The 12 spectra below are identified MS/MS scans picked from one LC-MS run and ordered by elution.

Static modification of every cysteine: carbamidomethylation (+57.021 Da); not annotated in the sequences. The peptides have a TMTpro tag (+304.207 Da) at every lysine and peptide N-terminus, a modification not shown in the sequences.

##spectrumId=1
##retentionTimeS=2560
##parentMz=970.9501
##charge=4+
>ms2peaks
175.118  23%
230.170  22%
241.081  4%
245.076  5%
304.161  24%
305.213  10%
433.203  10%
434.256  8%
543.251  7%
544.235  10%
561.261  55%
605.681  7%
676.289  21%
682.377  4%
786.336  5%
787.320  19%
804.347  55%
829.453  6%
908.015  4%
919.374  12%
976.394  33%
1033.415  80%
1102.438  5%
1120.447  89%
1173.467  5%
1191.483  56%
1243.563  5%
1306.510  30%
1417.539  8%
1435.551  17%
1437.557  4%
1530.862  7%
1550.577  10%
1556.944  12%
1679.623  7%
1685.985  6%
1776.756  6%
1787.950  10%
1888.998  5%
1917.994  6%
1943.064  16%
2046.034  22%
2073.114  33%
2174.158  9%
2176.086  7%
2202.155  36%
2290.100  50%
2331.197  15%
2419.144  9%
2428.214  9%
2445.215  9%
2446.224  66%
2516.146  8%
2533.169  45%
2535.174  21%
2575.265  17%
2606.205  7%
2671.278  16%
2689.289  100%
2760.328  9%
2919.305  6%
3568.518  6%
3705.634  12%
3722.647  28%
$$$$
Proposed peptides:
* EKEKEEEEEEEDEDASGGDQDQEER (confidence 99%)
Precursor mass error: +0.0 ppm; Explained intensity: 65%; Organism: Mus musculus; Neutral mass: 3879.771 Da
Identified fragments: y1 at 175.118 | y2 at 304.161 | y3 at 433.203 | y4 at 561.261 | y5 at 676.289 | y6 at 804.347 | y7 at 919.374 | y8 at 976.394 | y9 at 1033.415 | y10 at 1120.447 | y11 at 1191.483 | y12 at 1306.510 | y13 at 1435.551 | y14 at 1550.577 | y15 at 1679.623 | b1 at 434.256 | b5 at 1556.944 | b6 at 1685.985 | b7++ at 908.015 | b7+++ at 605.681 | b9 at 2073.114 | b10 at 2202.155 | b11 at 2331.197 | b12 at 2446.224 | b13 at 2575.265 | y4-H2O at 543.251 | y4-NH3 at 544.235 | y6-H2O at 786.336 | y6-NH3 at 787.320 | y10-H2O at 1102.438 | y11-H2O at 1173.467 | y13-H2O at 1417.539 | b12-H2O at 2428.214 | a10 at 2174.158 | ED internal at 245.076 | tag ion at 305.213

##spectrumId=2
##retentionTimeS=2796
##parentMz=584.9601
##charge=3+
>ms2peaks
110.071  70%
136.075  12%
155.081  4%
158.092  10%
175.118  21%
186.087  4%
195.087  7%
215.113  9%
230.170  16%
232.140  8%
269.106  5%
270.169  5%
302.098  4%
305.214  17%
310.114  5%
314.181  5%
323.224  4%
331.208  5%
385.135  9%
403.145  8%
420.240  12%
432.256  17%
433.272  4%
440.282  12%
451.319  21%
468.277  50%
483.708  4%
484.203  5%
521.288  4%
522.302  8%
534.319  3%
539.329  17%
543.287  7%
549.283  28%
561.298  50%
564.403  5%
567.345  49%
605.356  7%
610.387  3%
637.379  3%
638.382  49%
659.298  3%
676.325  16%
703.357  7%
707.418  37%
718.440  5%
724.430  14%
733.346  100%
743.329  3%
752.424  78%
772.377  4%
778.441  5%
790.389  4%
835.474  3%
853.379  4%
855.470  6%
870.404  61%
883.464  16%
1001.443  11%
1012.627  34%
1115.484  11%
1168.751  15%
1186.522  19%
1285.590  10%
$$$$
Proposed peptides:
* YVANMHGDETVGR (confidence 99%)
Precursor mass error: -0.0 ppm; Explained intensity: 74%; Organism: Mus musculus; Neutral mass: 1751.858 Da
Identified fragments: y1 at 175.118 | y2 at 232.140 | y3 at 331.208 | y4 at 432.256 | y5 at 561.298 | y6 at 676.325 | y7 at 733.346 | y8 at 870.404 | y9 at 1001.443 | y10 at 1115.484 | y11 at 1186.522 | y12 at 1285.590 | b1 at 468.277 | b2 at 567.345 | b3 at 638.382 | b4 at 752.424 | b5 at 883.464 | y1-NH3 at 158.092 | y2-NH3 at 215.113 | y3-NH3 at 314.181 | y5-H2O at 543.287 | y6-NH3 at 659.298 | y8-NH3 at 853.379 | a1 at 440.282 | a3 at 610.387 | a4 at 724.430 | a5 at 855.470 | AN internal at 186.087 | HG internal at 195.087 | MH internal at 269.106 | GDE internal at 302.098 | HGD internal at 310.114 | GDET internal at 403.145 | imm H at 110.071 | imm Y at 136.075 | tag ion at 305.214

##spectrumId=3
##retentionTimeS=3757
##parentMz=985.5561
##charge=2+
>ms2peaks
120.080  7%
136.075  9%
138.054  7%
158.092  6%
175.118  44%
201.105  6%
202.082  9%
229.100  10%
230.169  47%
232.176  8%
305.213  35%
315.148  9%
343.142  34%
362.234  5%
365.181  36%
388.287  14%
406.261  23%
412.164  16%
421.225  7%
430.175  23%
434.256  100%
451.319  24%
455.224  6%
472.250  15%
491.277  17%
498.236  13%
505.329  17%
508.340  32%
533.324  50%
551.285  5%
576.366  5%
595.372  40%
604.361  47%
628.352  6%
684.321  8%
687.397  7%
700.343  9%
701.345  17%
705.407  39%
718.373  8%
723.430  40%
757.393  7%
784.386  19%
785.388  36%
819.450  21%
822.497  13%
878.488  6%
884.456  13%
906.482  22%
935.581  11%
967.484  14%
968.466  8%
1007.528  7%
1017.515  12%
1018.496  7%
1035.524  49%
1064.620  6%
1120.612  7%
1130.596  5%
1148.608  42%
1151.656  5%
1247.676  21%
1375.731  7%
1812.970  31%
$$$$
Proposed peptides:
* EVATNSELVQSGK (confidence 99%)
Precursor mass error: -0.0 ppm; Explained intensity: 58%; Neutral mass: 1969.098 Da
Identified fragments: y1 at 451.319 | y2 at 508.340 | y3 at 595.372 | y4 at 723.430 | y5 at 822.497 | y6 at 935.581 | y7 at 1064.620 | y8 at 1151.656 | b1 at 434.256 | b2 at 533.324 | b3 at 604.361 | b4 at 705.407 | b5 at 819.450 | b6 at 906.482 | b7 at 1035.524 | b8 at 1148.608 | b9 at 1247.676 | b10 at 1375.731 | b4-H2O at 687.397 | b7-H2O at 1017.515 | b7-NH3 at 1018.496 | b8-H2O at 1130.596 | a1 at 406.261 | a2 at 505.329 | a3 at 576.366 | a6 at 878.488 | a7 at 1007.528 | a8 at 1120.612 | NS internal at 202.082 | tag ion at 305.213

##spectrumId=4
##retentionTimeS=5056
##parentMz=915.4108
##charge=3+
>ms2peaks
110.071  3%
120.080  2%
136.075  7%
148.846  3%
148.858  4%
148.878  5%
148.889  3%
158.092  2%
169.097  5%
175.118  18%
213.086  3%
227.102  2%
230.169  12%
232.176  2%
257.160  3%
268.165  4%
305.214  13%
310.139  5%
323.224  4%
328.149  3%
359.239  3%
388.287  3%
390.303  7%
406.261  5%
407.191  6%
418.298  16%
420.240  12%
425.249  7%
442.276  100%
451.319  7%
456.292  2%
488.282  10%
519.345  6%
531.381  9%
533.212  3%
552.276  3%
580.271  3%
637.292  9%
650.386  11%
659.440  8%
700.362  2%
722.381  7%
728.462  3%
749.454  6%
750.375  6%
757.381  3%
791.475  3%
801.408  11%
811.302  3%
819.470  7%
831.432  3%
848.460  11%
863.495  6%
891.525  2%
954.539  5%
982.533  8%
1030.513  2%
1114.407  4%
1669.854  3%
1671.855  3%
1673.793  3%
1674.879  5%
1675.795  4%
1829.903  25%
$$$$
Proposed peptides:
* TIMVNYNPETVSTDYDM(ox)CDR (confidence 90%)
Precursor mass error: +0.2 ppm; Explained intensity: 18%; Organism: Mus musculus; Neutral mass: 2743.211 Da
Identified fragments: y1 at 175.118 | b1 at 406.261 | b2 at 519.345 | b3 at 650.386 | b4 at 749.454 | b5 at 863.495 | y1-NH3 at 158.092 | y4-CH4SO at 533.212 | y6-CH4SO at 811.302 | y9-CH4SO at 1114.407 | imm Y at 136.075 | tag ion at 305.214

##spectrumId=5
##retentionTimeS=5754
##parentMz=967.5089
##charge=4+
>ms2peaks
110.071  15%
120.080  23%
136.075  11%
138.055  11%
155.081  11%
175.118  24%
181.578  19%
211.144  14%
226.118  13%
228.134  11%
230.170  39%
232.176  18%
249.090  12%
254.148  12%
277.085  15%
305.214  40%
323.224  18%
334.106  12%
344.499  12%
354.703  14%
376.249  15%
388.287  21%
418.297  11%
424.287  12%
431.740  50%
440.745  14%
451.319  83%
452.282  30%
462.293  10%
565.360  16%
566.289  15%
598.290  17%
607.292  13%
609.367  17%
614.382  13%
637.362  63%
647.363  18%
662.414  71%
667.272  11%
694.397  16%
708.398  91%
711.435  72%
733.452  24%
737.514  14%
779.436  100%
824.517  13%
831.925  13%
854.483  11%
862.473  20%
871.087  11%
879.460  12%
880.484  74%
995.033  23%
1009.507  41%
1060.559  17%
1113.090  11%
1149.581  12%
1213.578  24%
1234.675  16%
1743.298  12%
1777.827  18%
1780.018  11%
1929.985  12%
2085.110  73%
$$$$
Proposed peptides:
* FGQAATM(ox)EGIGAIGGTPPAFNRPAPGAEFAPNK (confidence 90%)
Precursor mass error: -0.1 ppm; Explained intensity: 58%; Organism: Mus musculus; Neutral mass: 3866.006 Da
Identified fragments: y1 at 451.319 | y2 at 565.360 | y3 at 662.414 | y4 at 733.452 | y9 at 1234.675 | y17 at 2085.110 | b1 at 452.282 | b3 at 637.362 | b4 at 708.398 | b5 at 779.436 | b6 at 880.484 | b9 at 1213.578 | y19-H2O++ at 1113.090 | b6-H2O at 862.473 | b7-H2O at 1009.507 | b9-CH4SO at 1149.581 | a1 at 424.287 | a3 at 609.367 | PG internal at 155.081 | APG internal at 226.118 | GIG internal at 228.134 | TM(ox) internal at 249.090 | M(ox)E internal at 277.085 | M(ox)EG internal at 334.106 | imm F at 120.080 | tag ion at 305.214

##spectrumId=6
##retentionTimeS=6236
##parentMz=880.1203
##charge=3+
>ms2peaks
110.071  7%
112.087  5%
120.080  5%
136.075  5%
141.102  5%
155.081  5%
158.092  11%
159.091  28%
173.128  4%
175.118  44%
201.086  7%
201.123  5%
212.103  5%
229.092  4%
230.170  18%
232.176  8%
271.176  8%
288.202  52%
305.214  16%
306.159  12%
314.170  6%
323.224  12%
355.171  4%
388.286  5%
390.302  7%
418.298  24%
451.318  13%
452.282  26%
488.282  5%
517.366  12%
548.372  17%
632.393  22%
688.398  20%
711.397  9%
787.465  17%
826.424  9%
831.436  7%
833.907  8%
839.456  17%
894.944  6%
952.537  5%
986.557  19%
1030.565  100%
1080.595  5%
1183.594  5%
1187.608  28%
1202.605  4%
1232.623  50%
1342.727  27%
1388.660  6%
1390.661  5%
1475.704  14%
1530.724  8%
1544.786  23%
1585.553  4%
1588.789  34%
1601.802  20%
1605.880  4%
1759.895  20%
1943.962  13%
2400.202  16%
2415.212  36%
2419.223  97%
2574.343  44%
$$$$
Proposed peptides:
* IVDRM(ox)DLAGDSDGWVSLAELR (confidence 99%)
Precursor mass error: -0.1 ppm; Explained intensity: 53%; Organism: Mus musculus; Neutral mass: 2637.339 Da
Identified fragments: y1 at 175.118 | y2 at 288.202 | y4 at 488.282 | y6 at 688.398 | y7 at 787.465 | y9 at 1030.565 | y11 at 1232.623 | y14 at 1475.704 | y15 at 1588.789 | b1 at 418.298 | b2 at 517.366 | b3 at 632.393 | y1-NH3 at 158.092 | y2-NH3 at 271.176 | b6-CH4SO at 986.557 | b10-CH4SO at 1342.727 | b12-CH4SO at 1544.786 | b13-CH4SO at 1601.802 | a1 at 390.302 | SL-CO internal at 173.128 | AE internal at 201.086 | SL internal at 201.123 | LAE internal at 314.170 | imm R-NH3 at 112.087 | imm W at 159.091 | tag ion at 305.214

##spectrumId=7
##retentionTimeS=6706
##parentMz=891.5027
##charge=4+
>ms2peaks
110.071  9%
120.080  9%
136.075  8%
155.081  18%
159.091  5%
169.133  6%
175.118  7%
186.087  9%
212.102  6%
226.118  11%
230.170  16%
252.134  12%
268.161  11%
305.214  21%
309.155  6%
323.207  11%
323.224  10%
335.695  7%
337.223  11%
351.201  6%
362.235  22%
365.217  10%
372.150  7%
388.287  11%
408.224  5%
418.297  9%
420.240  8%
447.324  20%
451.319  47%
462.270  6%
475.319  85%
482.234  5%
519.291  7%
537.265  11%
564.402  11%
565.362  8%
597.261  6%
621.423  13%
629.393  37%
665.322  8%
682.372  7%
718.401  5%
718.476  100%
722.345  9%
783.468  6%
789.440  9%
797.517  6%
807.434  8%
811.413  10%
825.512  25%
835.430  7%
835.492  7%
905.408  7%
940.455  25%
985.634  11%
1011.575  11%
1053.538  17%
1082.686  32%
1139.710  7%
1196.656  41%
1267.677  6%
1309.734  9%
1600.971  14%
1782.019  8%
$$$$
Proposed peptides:
* GIPGPVGEQGLPGAAGQDGPPGPLGPPGLPGLK (confidence 90%)
Precursor mass error: +0.3 ppm; Explained intensity: 68%; Organism: Mus musculus; Neutral mass: 3561.982 Da
Identified fragments: y1 at 451.319 | y2 at 564.402 | y3 at 621.423 | y4 at 718.476 | y7 at 985.634 | y8 at 1082.686 | y9 at 1139.710 | y14 at 1600.971 | b1 at 362.235 | b2 at 475.319 | b4 at 629.393 | b6 at 825.512 | b8 at 1011.575 | b10 at 1196.656 | b11 at 1309.734 | a2 at 447.324 | a6 at 797.517 | PG internal at 155.081 | QG internal at 186.087 | PGA internal at 226.118 | PGP internal at 252.134 | GPPG internal at 309.155 | PGPV internal at 351.201 | IPGP internal at 365.217 | GEQG internal at 372.150 | PGPVG internal at 408.224 | PPGPL internal at 462.270 | PGAAGQ internal at 482.234 | PPGPLG internal at 519.291 | PGPVGE internal at 537.265 | tag ion at 305.214

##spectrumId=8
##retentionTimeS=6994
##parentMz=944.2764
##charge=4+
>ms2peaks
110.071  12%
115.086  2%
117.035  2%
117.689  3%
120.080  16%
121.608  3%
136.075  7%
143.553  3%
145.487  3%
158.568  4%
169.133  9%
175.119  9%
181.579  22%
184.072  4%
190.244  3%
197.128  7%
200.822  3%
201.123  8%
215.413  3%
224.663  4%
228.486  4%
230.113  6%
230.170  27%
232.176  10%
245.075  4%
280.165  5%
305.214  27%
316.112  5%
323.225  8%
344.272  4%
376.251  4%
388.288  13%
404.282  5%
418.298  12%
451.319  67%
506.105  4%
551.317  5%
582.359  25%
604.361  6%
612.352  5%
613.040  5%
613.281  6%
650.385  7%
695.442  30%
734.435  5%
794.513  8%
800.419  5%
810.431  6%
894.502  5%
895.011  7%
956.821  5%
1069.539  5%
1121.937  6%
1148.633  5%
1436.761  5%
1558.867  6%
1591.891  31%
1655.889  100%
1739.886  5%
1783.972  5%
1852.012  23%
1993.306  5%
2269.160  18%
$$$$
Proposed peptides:
* M(ox)VVASDKDGQPVTAEDLGVTGALTVLMK (confidence 90%)
Precursor mass error: -0.3 ppm; Explained intensity: 50%; Organism: Mus musculus; Neutral mass: 3773.076 Da
Identified fragments: y1 at 451.319 | y2 at 582.359 | y3 at 695.442 | y4 at 794.513 | b2 at 551.317 | b3 at 650.385 | b10 at 1655.889 | b12 at 1852.012 | b10-CH4SO at 1591.891 | TGA internal at 230.113 | AED internal at 316.112 | PVTAED internal at 613.281 | tag ion at 305.214

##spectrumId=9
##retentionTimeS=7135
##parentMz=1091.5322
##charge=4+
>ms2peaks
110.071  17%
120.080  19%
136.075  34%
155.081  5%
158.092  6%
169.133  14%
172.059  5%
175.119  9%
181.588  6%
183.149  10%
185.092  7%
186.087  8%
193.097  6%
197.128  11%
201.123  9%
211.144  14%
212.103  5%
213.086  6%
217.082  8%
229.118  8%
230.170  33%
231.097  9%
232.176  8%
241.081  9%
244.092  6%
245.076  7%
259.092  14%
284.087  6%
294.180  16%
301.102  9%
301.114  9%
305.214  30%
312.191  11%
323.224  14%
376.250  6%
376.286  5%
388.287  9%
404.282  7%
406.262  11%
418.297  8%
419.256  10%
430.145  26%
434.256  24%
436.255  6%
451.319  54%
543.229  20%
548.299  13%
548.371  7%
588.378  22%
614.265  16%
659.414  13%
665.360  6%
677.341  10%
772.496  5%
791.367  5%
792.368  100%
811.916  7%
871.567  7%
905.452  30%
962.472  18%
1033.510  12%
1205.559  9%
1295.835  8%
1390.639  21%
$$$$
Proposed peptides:
* NEEDIGAGDQGLMFGYATDETEECMPLTIVLAHK (confidence 90%)
Precursor mass error: +0.1 ppm; Explained intensity: 66%; Organism: Mus musculus; Neutral mass: 4362.100 Da
Identified fragments: y1 at 451.319 | y2 at 588.378 | y3 at 659.414 | y4 at 772.496 | y5 at 871.567 | y9 at 1295.835 | b1 at 419.256 | b2 at 548.299 | b3 at 677.341 | b4 at 792.368 | b5 at 905.452 | b6 at 962.472 | b7 at 1033.510 | b9 at 1205.559 | b11 at 1390.639 | QG-CO internal at 158.092 | PL-CO internal at 183.149 | QG internal at 186.087 | DI-CO internal at 201.123 | PL internal at 211.144 | ET-H2O internal at 213.086 | TD internal at 217.082 | DI internal at 229.118 | ET internal at 231.097 | EE-H2O internal at 241.081 | DQ internal at 244.092 | ED internal at 245.076 | EE internal at 259.092 | PLT-H2O internal at 294.180 | GDQ internal at 301.114 | PLT internal at 312.191 | imm H at 110.071 | imm F at 120.080 | imm Y at 136.075 | tag ion at 305.214

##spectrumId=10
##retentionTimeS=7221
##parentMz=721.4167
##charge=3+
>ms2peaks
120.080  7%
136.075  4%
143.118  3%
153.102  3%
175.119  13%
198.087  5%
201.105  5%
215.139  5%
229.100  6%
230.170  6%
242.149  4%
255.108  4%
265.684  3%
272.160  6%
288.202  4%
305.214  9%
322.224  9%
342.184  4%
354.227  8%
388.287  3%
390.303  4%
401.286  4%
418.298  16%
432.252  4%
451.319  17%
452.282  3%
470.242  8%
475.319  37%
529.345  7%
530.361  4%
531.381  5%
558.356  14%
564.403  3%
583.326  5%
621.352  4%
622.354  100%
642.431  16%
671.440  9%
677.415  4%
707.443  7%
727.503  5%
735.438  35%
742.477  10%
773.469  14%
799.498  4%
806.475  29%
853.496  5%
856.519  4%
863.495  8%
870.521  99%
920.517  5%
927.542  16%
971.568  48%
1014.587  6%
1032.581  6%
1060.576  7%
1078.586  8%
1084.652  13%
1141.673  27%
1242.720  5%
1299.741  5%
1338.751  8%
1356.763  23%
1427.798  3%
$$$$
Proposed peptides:
* LGM(ox)IAGGTGITPMLQLIR (confidence 99%)
Precursor mass error: -0.2 ppm; Explained intensity: 83%; Neutral mass: 2161.228 Da
Identified fragments: y1 at 175.119 | y2 at 288.202 | y3 at 401.286 | y4 at 529.345 | y5 at 642.431 | y6 at 773.469 | y7 at 870.521 | y8 at 971.568 | y9 at 1084.652 | y10 at 1141.673 | y11 at 1242.720 | y12 at 1299.741 | y13 at 1356.763 | y14 at 1427.798 | b1 at 418.298 | b2 at 475.319 | b3 at 622.354 | b4 at 735.438 | b5 at 806.475 | b6 at 863.495 | b7 at 920.517 | b9 at 1078.586 | y7-NH3 at 853.496 | y13-H2O at 1338.751 | b3-CH4SO at 558.356 | b4-CH4SO at 671.440 | b5-CH4SO at 742.477 | b6-CH4SO at 799.498 | b7-CH4SO at 856.519 | b9-CH4SO at 1014.587 | b9-H2O at 1060.576 | a1 at 390.303 | a4 at 707.443 | PM-CO internal at 201.105 | IT internal at 215.139 | PM internal at 229.100 | LQ internal at 242.149 | TGI internal at 272.160 | PML internal at 342.184 | PMLQ internal at 470.242 | PMLQL internal at 583.326 | tag ion at 305.214

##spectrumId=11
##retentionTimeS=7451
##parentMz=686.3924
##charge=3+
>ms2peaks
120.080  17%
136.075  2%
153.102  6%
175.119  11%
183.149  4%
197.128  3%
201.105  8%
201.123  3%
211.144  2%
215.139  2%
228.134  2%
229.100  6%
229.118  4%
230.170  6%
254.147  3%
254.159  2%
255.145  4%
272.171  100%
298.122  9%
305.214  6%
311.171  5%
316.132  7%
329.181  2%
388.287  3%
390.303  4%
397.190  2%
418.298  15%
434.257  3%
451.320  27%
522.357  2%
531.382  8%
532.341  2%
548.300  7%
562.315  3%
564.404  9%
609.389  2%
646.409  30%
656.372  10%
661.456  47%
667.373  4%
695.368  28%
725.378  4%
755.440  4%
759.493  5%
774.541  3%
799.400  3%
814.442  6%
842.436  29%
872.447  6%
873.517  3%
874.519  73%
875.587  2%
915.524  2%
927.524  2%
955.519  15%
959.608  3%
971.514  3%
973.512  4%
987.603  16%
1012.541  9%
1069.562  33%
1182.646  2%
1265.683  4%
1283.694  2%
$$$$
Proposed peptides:
* ILDIDIPMSVGVIDPR (confidence 99%)
Precursor mass error: -0.5 ppm; Explained intensity: 52%; Organism: Mus musculus; Neutral mass: 2056.155 Da
Identified fragments: y1 at 175.119 | y2 at 272.171 | y6 at 656.372 | y7 at 755.440 | y9 at 973.512 | b1 at 418.298 | b2 at 531.382 | b3 at 646.409 | b4 at 759.493 | b5 at 874.519 | b6 at 987.603 | y2-H2O at 254.159 | y2-NH3 at 255.145 | a1 at 390.303 | a6 at 959.608 | IP-CO internal at 183.149 | PM-CO internal at 201.105 | LD-CO internal at 201.123 | IP internal at 211.144 | PM internal at 229.100 | LD internal at 229.118 | PMS-H2O internal at 298.122 | PMS internal at 316.132 | tag ion at 305.214
Likely also present: ENFFLGGITLPLK (3+, m/z 686.41): y1 at 451.320 | b2 at 548.300 | y2 at 564.404 | y3 at 661.456 | b3 at 695.368 | y4 at 774.541 | b4 at 842.436 | y5 at 875.587 | b5 at 955.519 | b6 at 1012.541 | b7 at 1069.562 | b8 at 1182.646 | b9 at 1283.694

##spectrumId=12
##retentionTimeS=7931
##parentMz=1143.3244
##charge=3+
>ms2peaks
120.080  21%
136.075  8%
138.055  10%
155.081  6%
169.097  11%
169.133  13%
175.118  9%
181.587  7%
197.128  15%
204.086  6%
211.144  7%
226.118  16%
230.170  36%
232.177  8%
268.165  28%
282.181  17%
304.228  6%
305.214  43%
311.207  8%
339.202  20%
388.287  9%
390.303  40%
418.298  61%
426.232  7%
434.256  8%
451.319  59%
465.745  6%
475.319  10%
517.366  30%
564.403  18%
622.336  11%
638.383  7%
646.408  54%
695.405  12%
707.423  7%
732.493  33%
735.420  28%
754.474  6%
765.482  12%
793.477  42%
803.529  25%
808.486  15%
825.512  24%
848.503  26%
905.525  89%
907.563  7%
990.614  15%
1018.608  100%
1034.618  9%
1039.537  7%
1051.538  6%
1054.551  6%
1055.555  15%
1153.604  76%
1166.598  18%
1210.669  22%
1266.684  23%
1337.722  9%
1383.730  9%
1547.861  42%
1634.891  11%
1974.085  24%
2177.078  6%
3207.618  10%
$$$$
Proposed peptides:
* ETSLLGLPVAAVPGALSPLAIPNAAAAAAAAAAGR (confidence 90%)
Precursor mass error: -0.3 ppm; Explained intensity: 43%; Organism: Mus musculus; Neutral mass: 3426.951 Da
Identified fragments: y1 at 175.118 | y14 at 1153.604 | y15 at 1266.684 | y16 at 1337.722 | y18 at 1547.861 | y19 at 1634.891 | b1 at 434.256 | b3 at 622.336 | b4 at 735.420 | b5 at 848.503 | b6 at 905.525 | b7 at 1018.608 | a4 at 707.423 | a7 at 990.614 | PGA internal at 226.118 | GLP internal at 268.165 | PLA internal at 282.181 | PVAA internal at 339.202 | PGALS internal at 426.232 | tag ion at 305.214

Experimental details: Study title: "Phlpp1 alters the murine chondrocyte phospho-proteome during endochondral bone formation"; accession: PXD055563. The biological source of the sample is Mus musculus. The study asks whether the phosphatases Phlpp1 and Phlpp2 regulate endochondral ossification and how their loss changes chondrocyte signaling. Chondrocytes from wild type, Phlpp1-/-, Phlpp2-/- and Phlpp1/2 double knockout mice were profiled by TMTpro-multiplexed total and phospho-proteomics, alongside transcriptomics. Recorded for this sample: material: chondrocytes; extract: total protein (unenriched); fraction: 10. Digested with trypsin. Note that the instrument was Orbitrap Fusion Lumos.